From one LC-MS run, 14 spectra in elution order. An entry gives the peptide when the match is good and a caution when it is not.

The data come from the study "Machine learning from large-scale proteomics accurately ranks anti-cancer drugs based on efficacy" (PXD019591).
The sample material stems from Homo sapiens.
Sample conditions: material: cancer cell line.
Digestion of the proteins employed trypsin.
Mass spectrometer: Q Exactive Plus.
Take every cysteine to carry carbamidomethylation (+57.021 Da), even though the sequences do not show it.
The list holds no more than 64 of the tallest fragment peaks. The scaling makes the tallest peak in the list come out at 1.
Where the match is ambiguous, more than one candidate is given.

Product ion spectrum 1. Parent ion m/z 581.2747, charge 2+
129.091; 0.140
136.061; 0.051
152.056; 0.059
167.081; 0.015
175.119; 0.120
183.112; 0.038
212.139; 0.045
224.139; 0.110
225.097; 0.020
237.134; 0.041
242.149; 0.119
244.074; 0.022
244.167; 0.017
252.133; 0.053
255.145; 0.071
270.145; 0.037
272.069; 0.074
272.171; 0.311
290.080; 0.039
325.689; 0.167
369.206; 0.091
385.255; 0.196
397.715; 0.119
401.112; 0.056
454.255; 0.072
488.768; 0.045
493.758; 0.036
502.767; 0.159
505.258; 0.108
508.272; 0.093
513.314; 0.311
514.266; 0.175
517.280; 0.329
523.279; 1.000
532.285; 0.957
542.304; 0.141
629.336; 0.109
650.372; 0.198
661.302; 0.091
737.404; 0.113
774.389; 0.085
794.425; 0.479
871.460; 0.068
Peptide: SS[+79.9663]LGSHQLPR (confidence 0.85); alternatively S[+79.9663]SLGSHQLPR (confidence 0.10)
The site of the modification is ambiguous.
Mods: phosphorylation on S2; Error: +0.8 ppm; Precursor neutral mass: 1160.535 Da; Order not shown by the fragments: S1-S2
Explained peaks for the first candidate: 175.119 is y_1, 225.097 is internal SH, 242.149 is internal QL, 255.145 is y_2-NH3, 270.145 is b_3-H3PO4, 272.171 is y_2, 325.689 is y_5^2, 369.206 is y_6^2, 385.255 is y_3, 397.715 is y_7^2, 454.255 is y_8^2, 488.768 is y_9-H3PO4^2, 513.314 is y_4, 532.285 is p-H3PO4^2, 650.372 is y_5, 737.404 is y_6, 794.425 is y_7

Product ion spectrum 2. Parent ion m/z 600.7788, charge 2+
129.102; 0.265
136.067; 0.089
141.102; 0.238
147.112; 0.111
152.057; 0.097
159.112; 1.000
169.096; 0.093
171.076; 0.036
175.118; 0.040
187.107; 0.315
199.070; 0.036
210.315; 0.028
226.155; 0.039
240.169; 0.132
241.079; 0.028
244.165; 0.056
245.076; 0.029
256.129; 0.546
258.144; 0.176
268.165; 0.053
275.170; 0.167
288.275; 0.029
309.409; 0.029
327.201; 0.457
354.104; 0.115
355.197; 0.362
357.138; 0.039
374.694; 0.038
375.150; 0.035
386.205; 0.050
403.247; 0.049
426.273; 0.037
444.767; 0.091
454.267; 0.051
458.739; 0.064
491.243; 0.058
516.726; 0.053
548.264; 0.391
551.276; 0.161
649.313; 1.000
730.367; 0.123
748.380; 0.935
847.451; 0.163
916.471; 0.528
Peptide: SVS[+79.9663]VVTGSEQK (confidence 0.99)
Mods: phosphorylation on S3; Error: -0.4 ppm; Precursor neutral mass: 1199.543 Da; Order not shown by the fragments: S1-V2, S8-E9
Explained peaks: 129.102 is y_1-H2O, 147.112 is y_1, 159.112 is a_2, 169.096 is b_2-H2O, 187.107 is b_2, 256.129 is b_3-H3PO4, 258.144 is y_2-NH3, 275.170 is y_2, 354.104 is b_3, 355.197 is b_4-H3PO4, 374.694 is y_7^2, 375.150 is internal TGSE, 386.205 is y_3-H2O, 454.267 is b_5-H3PO4, 458.739 is y_9-H3PO4^2, 491.243 is y_4, 548.264 is y_5, 649.313 is y_6, 730.367 is y_7-H2O, 748.380 is y_7, 847.451 is y_8, 916.471 is y_9-H3PO4

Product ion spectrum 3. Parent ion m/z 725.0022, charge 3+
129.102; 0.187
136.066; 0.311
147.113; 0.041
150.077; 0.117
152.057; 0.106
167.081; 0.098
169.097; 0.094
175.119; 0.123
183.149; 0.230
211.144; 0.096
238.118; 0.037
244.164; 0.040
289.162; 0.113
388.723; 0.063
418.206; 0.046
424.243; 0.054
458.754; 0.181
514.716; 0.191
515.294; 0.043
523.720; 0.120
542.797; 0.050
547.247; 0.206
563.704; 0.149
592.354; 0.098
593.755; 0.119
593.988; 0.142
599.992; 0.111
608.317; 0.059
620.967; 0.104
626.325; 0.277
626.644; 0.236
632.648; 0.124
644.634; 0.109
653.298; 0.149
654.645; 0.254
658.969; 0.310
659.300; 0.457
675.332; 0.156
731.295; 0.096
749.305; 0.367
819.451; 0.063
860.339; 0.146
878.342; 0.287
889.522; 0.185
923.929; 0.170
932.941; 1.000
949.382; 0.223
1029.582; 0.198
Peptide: LPPRQPTVAS[+79.9663]PAESDEENR (confidence 0.98)
Mods: phosphorylation on S10; Error: -0.0 ppm; Precursor neutral mass: 2171.985 Da; Order not shown by the fragments: L1-P2, P3-Q5, P6-V8, A9-S10, S14-D15
Explained peaks: 169.097 is internal PA, 175.119 is y_1, 183.149 is a_2, 211.144 is b_2, 289.162 is y_2, 418.206 is y_3, 514.716 is y_9-H2O^2, 515.294 is b_10-H3PO4^2, 523.720 is y_9^2, 547.247 is y_4, 592.354 is b_5, 593.755 is y_11-H3PO4^2, 731.295 is y_6-H2O, 749.305 is y_6, 860.339 is y_7-H2O, 878.342 is y_7, 889.522 is b_8, 932.941 is y_17-H3PO4^2, 949.382 is y_8, 1029.582 is b_10-H3PO4

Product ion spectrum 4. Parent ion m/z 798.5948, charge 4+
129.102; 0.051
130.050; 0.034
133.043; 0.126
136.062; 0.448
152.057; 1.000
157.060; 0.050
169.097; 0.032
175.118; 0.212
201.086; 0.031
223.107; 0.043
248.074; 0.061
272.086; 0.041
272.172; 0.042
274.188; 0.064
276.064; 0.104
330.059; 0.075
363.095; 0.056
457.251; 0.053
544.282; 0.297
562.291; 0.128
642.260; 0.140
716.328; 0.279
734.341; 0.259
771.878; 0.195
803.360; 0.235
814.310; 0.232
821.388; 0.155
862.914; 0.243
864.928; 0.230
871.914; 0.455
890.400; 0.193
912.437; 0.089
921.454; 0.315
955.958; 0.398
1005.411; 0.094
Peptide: [+42.0106]-ASPPHQQLLHHHSTEVSCDSSGDSNS[+79.9663]VR (confidence 0.80); alternatively [+42.0106]-ASPPHQQLLHHHSTEVSCDSSGDS[+79.9663]NSVR (confidence 0.10)
The site of the modification is ambiguous.
Precursor neutral mass: 3190.350 Da
Explained peaks for the first candidate: 133.043 is Imm-C(cam), 175.118 is y_1, 201.086 is b_2, 274.188 is y_2, 276.064 is internal CD, 363.095 is internal SCD, 457.251 is y_4-H3PO4, 544.282 is y_5-H3PO4, 642.260 is y_5, 716.328 is y_7-H3PO4, 803.360 is y_8-H3PO4, 814.310 is y_7, 862.914 is b_15-H2O^2, 871.914 is b_15^2, 890.400 is y_9-H3PO4, 921.454 is b_16^2, 955.958 is b_17-H2O^2

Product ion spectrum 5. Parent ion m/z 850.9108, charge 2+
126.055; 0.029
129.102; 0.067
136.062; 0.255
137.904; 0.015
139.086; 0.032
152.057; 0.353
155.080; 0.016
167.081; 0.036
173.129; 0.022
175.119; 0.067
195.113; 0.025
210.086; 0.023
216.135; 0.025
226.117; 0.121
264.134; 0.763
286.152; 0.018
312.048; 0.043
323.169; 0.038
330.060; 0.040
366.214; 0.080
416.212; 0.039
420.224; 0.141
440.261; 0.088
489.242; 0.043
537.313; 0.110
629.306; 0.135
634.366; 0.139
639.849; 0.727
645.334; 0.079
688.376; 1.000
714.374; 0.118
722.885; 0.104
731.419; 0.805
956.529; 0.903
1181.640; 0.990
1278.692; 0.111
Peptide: ASS[+79.9663]PPPQPQPPPPPAR (confidence 0.95); alternatively AS[+79.9663]SPPPQPQPPPPPAR (confidence 0.05)
The site of the modification is ambiguous.
Mods: phosphorylation on S3; Error: -0.7 ppm; Precursor neutral mass: 1699.807 Da; Order not shown by the fragments: A1-S3, P6-Q7, P8-Q9, P13-A15
Explained peaks for the first candidate: 175.119 is y_1, 195.113 is internal PP, 226.117 is internal PQ, 323.169 is internal PPQ, 420.224 is internal PPPQ, 440.261 is y_4, 537.313 is y_5, 634.366 is y_6, 639.849 is y_12^2, 645.334 is internal PPPQPQ, 688.376 is y_13^2, 722.885 is y_14-H3PO4^2, 731.419 is y_7, 956.529 is y_9, 1181.640 is y_11, 1278.692 is y_12

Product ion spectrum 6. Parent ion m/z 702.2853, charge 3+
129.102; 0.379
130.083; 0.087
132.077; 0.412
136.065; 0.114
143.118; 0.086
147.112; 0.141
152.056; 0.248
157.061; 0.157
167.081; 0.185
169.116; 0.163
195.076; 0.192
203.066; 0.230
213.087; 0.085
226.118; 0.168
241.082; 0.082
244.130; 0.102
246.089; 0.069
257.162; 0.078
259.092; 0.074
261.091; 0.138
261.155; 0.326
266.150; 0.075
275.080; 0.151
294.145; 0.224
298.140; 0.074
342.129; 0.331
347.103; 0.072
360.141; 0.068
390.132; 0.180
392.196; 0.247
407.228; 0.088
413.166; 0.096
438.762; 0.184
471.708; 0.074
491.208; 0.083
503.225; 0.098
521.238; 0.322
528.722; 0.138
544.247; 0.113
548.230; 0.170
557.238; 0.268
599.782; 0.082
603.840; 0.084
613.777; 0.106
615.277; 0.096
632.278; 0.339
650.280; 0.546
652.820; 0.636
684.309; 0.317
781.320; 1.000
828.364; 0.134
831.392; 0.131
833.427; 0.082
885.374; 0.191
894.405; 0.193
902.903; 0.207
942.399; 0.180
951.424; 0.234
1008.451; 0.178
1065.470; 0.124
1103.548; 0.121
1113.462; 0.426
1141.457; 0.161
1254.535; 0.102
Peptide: SDANRAS[+79.9663]SGGGGGGLMEEMNK (confidence 0.65); alternatively SDANRASS[+79.9663]GGGGGGLMEEMNK (confidence 0.35)
The site of the modification is ambiguous.
Precursor neutral mass: 2103.834 Da
Explained peaks for the first candidate: 129.102 is y_1-H2O, 147.112 is y_1, 203.066 is b_2, 241.082 is internal EE-H2O, 244.130 is y_2-NH3, 246.089 is internal MN, 259.092 is internal EE, 261.091 is internal ME, 261.155 is y_2, 390.132 is internal MEE, 392.196 is y_3, 471.708 is b_11-H3PO4^2, 503.225 is y_4-H2O, 521.238 is y_4, 528.722 is b_13-H3PO4^2, 544.247 is b_5, 557.238 is b_14-H3PO4^2, 613.777 is b_15-H3PO4^2, 615.277 is b_6, 650.280 is y_5, 684.309 is b_7-H3PO4, 781.320 is y_6, 828.364 is b_9-H3PO4, 885.374 is b_10-H3PO4, 894.405 is y_7, 902.903 is y_19-H3PO4^2, 942.399 is b_11-H3PO4, 951.424 is y_8, 1008.451 is y_9, 1065.470 is y_10, 1113.462 is b_14-H3PO4

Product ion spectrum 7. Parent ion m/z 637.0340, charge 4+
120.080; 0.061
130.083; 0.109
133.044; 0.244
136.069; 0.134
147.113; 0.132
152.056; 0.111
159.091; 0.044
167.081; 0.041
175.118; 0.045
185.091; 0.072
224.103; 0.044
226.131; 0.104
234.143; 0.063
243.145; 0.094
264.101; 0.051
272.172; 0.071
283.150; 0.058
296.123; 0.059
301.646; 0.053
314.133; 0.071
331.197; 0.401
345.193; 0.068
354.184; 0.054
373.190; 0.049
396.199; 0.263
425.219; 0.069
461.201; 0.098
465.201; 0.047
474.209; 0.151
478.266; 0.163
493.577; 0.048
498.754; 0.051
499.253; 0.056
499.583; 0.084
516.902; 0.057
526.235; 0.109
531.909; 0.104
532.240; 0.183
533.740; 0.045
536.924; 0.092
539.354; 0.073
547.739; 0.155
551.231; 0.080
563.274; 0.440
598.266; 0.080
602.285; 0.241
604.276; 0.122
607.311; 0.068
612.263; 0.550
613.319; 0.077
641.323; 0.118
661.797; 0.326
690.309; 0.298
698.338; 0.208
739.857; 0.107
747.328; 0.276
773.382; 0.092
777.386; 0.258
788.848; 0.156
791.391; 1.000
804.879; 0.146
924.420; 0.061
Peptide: RGS[+79.9663]AVATSHFEVGNTCPSEFPSK (confidence 0.95)
Mods: phosphorylation on S3; Error: -1.4 ppm; Precursor neutral mass: 2544.107 Da; Order not shown by the fragments: R1-V5, A6-H9, P17-S18
Explained peaks: 120.080 is Imm-F, 133.044 is Imm-C(cam), 147.113 is y_1, 167.081 is internal PS-H2O, 185.091 is internal PS, 234.143 is y_2, 283.150 is b_3-H3PO4, 296.123 is internal PSE-H2O, 314.133 is internal PSE, 331.197 is y_3, 354.184 is b_4-H3PO4, 396.199 is y_7^2, 425.219 is b_9-H3PO4^2, 461.201 is internal PSEF, 465.201 is b_9-H2O^2, 474.209 is b_9^2, 478.266 is y_4, 498.754 is b_10-H3PO4^2, 499.253 is b_10-H3PO4^2 13C, 532.240 is b_15^3, 547.739 is b_10^2, 551.231 is b_5, 563.274 is b_11-H3PO4^2, 607.311 is y_5, 612.263 is b_11^2, 641.323 is b_13-H3PO4^2, 661.797 is b_12^2, 690.309 is b_13^2, 698.338 is b_14-H3PO4^2, 747.328 is b_14^2, 773.382 is y_7-H2O, 788.848 is b_15-H2O^2, 791.391 is y_7

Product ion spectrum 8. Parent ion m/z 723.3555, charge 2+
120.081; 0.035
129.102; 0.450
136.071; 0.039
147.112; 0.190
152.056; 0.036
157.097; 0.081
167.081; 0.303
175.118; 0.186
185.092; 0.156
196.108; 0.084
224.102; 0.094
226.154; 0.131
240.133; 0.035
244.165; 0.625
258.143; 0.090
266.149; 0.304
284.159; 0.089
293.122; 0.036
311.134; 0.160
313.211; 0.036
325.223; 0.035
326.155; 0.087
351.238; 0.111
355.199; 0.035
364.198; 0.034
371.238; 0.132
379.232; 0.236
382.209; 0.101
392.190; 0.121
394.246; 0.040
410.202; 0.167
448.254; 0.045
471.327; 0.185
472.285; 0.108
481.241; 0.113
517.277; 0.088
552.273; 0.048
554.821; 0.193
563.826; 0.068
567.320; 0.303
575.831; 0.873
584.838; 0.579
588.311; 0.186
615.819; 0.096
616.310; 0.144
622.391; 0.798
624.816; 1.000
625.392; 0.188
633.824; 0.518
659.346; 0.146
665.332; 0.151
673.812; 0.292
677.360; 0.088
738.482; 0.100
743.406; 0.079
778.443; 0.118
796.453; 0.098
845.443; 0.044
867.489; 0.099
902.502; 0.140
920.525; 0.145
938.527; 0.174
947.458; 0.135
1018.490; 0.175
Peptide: GSPS[+79.9663]VAASSPPAIPK (confidence 0.85); alternatively GS[+79.9663]PSVAASSPPAIPK (confidence 0.10)
The site of the modification is ambiguous.
Mods: phosphorylation on S4; Error: +0.1 ppm; Precursor neutral mass: 1444.696 Da; Order not shown by the fragments: G1-V5, P10-I13
Explained peaks for the first candidate: 129.102 is y_1-H2O, 147.112 is y_1, 224.102 is b_3-H2O, 226.154 is y_2-H2O, 244.165 is y_2, 266.149 is internal PPA, 311.134 is b_4-H3PO4, 379.232 is internal PPAI, 410.202 is b_5-H3PO4, 481.241 is b_6-H3PO4, 552.273 is b_7-H3PO4, 622.391 is y_6, 778.443 is y_8-H2O, 796.453 is y_8, 867.489 is y_9, 920.525 is y_10-H2O, 938.527 is y_10

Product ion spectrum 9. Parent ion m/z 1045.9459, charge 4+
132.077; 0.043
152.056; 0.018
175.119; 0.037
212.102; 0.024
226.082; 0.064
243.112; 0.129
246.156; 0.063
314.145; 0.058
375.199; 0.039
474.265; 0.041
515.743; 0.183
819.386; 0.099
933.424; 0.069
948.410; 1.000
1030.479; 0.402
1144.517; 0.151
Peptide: NQATS[+79.9663]ATSEKDNDDDQSDKGTYTIELENPNSEEVEAR (confidence 0.15); alternatively NQATSATSEKDNDDDQS[+79.9663]DKGTYTIELENPNSEEVEAR (confidence 0.15); alternatively NQATSATS[+79.9663]EKDNDDDQSDKGTYTIELENPNSEEVEAR (confidence 0.15); alternatively NQATSATSEKDNDDDQSDKGTYT[+79.9663]IELENPNSEEVEAR (confidence 0.10); alternatively anything else (confidence 0.45)
The site of the modification is ambiguous.
Precursor neutral mass: 4179.754 Da
Explained peaks for the first candidate: 175.119 is y_1, 212.102 is internal NP, 226.082 is b_2-NH3, 243.112 is b_2, 246.156 is y_2, 314.145 is b_3, 375.199 is y_3, 474.265 is y_4, 515.743 is y_9^2, 819.386 is y_7, 933.424 is y_8, 1030.479 is y_9, 1144.517 is y_10

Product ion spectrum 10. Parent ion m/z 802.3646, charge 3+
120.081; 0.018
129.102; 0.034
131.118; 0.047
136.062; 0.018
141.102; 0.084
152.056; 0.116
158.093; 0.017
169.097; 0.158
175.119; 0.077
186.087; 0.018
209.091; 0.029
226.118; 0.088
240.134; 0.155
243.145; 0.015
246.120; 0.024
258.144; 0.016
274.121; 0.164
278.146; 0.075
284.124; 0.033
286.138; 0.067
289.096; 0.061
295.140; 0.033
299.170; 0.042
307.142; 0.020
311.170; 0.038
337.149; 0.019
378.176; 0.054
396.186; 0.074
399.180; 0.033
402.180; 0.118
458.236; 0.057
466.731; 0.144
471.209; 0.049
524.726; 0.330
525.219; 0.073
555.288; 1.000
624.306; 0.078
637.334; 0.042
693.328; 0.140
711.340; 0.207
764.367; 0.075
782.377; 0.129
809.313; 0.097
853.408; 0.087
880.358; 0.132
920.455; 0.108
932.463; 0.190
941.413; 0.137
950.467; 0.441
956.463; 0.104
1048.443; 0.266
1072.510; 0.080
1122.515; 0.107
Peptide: LCQPQSTGSLLGDPAASS[+79.9663]PPGER (confidence 0.98)
Mods: phosphorylation on S18; Error: -0.4 ppm; Precursor neutral mass: 2404.072 Da; Order not shown by the fragments: L1-C2, P4-L10, L11-D13, P14-A15, S17-S18, P20-E22
Explained peaks: 141.102 is internal PA-CO, 158.093 is y_1-NH3, 169.097 is internal PA, 175.119 is y_1, 226.118 is internal QP, 240.134 is internal PAA, 258.144 is internal GSL, 274.121 is b_2, 278.146 is y_5^2, 284.124 is internal DPA, 286.138 is internal LGD, 289.096 is internal CQ, 402.180 is b_3, 458.236 is y_4, 524.726 is y_10^2, 555.288 is y_5, 624.306 is y_6-H3PO4, 711.340 is y_7-H3PO4, 782.377 is y_8-H3PO4, 809.313 is y_7, 853.408 is y_9-H3PO4, 880.358 is y_8, 941.413 is b_9-H2O, 950.467 is y_10-H3PO4, 1048.443 is y_10, 1072.510 is b_10, 1122.515 is y_12-H3PO4

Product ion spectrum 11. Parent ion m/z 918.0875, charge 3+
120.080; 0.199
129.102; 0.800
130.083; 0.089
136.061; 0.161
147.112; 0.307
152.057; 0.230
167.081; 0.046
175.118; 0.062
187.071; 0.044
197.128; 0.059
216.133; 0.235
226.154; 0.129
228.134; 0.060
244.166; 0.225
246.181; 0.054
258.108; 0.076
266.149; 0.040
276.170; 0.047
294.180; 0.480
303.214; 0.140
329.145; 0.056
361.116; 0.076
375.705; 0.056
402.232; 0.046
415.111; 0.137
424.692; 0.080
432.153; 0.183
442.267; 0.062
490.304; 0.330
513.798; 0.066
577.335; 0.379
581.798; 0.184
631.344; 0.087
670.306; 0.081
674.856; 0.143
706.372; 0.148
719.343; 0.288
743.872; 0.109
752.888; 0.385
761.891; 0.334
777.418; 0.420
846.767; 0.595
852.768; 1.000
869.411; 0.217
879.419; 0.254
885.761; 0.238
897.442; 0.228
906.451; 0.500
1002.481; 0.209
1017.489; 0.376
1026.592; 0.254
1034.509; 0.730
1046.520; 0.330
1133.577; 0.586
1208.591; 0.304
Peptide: EGALS[+79.9663]RVSDES[+79.9663]LSKVQEAESPVFK (confidence 0.70); alternatively EGALSRVS[+79.9663]DES[+79.9663]LSKVQEAESPVFK (confidence 0.20); alternatively EGALS[+79.9663]RVSDESLS[+79.9663]KVQEAESPVFK (confidence 0.05)
The site of the modification is ambiguous.
Precursor neutral mass: 2751.241 Da
Explained peaks for the first candidate: 120.080 is Imm-F, 129.102 is y_1-H2O, 147.112 is y_1, 187.071 is b_2, 197.128 is y_3^2, 216.133 is internal SK, 228.134 is internal VQ, 258.108 is b_3, 276.170 is y_2-H2O, 294.180 is y_2, 329.145 is internal QEA, 490.304 is y_4, 577.335 is y_5, 631.344 is y_11^2, 674.856 is y_12^2, 706.372 is y_6, 777.418 is y_7, 879.419 is y_15^2, 897.442 is b_9-H3PO4, 906.451 is y_8, 1017.489 is y_9-NH3, 1034.509 is y_9, 1133.577 is y_10

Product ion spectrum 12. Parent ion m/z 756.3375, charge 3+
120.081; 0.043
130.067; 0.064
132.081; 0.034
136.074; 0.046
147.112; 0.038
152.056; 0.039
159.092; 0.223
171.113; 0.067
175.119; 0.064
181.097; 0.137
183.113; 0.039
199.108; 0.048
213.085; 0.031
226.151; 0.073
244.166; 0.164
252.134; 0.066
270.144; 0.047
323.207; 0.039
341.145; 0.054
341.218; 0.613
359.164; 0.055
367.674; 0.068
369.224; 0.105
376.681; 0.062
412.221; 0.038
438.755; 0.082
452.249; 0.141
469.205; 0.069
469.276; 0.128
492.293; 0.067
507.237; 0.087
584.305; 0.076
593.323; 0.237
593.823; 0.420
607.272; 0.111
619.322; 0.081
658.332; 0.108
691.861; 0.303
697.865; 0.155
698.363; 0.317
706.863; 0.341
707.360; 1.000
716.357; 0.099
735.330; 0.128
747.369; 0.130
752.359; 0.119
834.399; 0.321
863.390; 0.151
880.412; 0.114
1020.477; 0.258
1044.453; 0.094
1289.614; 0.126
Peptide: QTLS[+79.9663]PDQQPTAWSYDQPPK (confidence 0.95)
Mods: phosphorylation on S4; Error: -1.6 ppm; Precursor neutral mass: 2265.991 Da; Order not shown by the fragments: Q1-Q8, P9-A11
Explained peaks: 136.074 is Imm-Y, 147.112 is y_1, 159.092 is Imm-W, 171.113 is y_3^2, 213.085 is b_2-NH3, 244.166 is y_2, 252.134 is internal PTA-H2O, 270.144 is internal PTA, 323.207 is y_3-H2O, 341.145 is internal PDQ, 341.218 is y_3, 412.221 is b_4-H3PO4, 452.249 is y_4-NH3, 469.205 is internal PDQQ, 469.276 is y_4, 584.305 is y_5, 747.369 is y_6, 752.359 is b_7-H3PO4, 834.399 is y_7, 880.412 is b_8-H3PO4, 1020.477 is y_8, 1289.614 is y_11

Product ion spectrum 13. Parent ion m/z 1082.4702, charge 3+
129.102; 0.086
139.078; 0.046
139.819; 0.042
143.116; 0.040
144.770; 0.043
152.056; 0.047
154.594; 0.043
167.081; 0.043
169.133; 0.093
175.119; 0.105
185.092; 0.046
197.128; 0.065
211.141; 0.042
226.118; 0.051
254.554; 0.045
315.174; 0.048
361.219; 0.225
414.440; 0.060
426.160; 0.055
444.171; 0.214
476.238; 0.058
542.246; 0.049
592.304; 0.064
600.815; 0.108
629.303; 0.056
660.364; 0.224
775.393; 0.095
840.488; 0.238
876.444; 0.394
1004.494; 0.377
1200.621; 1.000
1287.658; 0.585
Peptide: SGSET[+79.9663]PDGPLS[+79.9663]PGKMEDISPVQTDALDSVR (confidence 0.45); alternatively SGS[+79.9663]ETPDGPLS[+79.9663]PGKMEDISPVQTDALDSVR (confidence 0.20); alternatively S[+79.9663]GSETPDGPLS[+79.9663]PGKMEDISPVQTDALDSVR (confidence 0.20); alternatively anything else (confidence 0.15)
The site of the modification is ambiguous.
Precursor neutral mass: 3244.389 Da
Explained peaks for the first candidate: 167.081 is internal SP-H2O, 169.133 is internal PV-CO, 175.119 is y_1, 185.092 is internal SP, 197.128 is internal PV, 361.219 is y_3, 444.171 is b_5-H3PO4, 476.238 is y_4, 592.304 is y_11-NH3^2, 600.815 is y_11^2, 660.364 is y_6, 775.393 is y_7, 876.444 is y_8, 1004.494 is y_9, 1200.621 is y_11, 1287.658 is y_12

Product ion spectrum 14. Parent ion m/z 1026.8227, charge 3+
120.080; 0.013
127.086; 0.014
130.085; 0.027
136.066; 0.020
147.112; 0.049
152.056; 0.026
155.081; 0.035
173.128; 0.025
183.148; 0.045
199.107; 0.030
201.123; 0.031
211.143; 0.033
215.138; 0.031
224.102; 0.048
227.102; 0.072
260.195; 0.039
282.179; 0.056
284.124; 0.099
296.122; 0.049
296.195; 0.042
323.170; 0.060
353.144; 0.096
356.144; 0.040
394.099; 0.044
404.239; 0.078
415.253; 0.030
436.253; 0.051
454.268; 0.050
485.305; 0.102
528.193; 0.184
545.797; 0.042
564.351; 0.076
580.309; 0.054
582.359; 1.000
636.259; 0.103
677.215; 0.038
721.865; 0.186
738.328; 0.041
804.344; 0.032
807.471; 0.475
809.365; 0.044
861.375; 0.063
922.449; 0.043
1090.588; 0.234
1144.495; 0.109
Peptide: LSLTSDPEEGDPLALGPES[+79.9663]PGEPQPPQLK (confidence 0.90)
Mods: phosphorylation on S19; Error: -0.6 ppm; Precursor neutral mass: 3077.446 Da; Order not shown by the fragments: L1-S2, L3-T4, S5-D11, P12-S19, P20-E22, P23-Q24, P26-Q27
Explained peaks: 127.086 is internal GP-CO, 130.085 is y_1-NH3, 147.112 is y_1, 155.081 is internal GP, 173.128 is a_2, 183.148 is internal PL-CO, 199.107 is internal PE-CO, 201.123 is b_2, 211.143 is internal PL, 215.138 is internal LT, 227.102 is internal PE, 260.195 is y_2, 282.179 is internal PLA, 284.124 is internal GPE, 296.195 is b_3-H2O, 323.170 is internal PQP, 356.144 is internal PEE, 394.099 is internal PES[+79.9663], 404.239 is y_7^2, 415.253 is b_4, 436.253 is internal PPQL, 485.305 is y_4, 528.193 is internal PEEGD, 545.797 is y_10^2, 580.309 is y_11-H3PO4^2, 582.359 is y_5, 677.215 is internal PES[+79.9663]PGE, 721.865 is y_14-H3PO4^2, 807.471 is y_7, 1090.588 is y_10, 1144.495 is b_11